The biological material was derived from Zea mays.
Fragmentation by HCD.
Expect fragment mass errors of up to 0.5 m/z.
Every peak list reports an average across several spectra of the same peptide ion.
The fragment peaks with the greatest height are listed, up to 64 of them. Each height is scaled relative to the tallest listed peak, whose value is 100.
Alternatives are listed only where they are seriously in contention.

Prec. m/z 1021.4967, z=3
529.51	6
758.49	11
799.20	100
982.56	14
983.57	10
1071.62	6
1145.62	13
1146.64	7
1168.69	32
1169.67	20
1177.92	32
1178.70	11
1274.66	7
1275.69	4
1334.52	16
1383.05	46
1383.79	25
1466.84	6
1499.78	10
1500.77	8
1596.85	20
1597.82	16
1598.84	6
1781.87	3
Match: AGGLPPSEPPHLQGQPPQEYGYGTFQGPR (prob. 0.90)
Modifications: none
Calculated mass: 3061.4682 Da
Share of listed intensity explained: 81%
Backbone bonds with an ion: 9 of 28
What each peak is: 982.56 = y9 | 1145.62 = y10 | 1274.66 = y11 | 1499.78 = y13 | 1596.85 = y14 | 799.20 = y14²⁺ | 1781.87 = y16 | 1177.92 = y21²⁺ | 1334.52 = y24²⁺ | 1383.05 = y25²⁺ | 1466.84 = b15 | 1071.62 = y19-H2O²⁺ | 1168.69 = y21-H2O²⁺ | 983.57 = y9 13C | 1146.64 = y10 13C | 1275.69 = y11 13C | 1500.77 = y13 13C | 1597.82 = y14 13C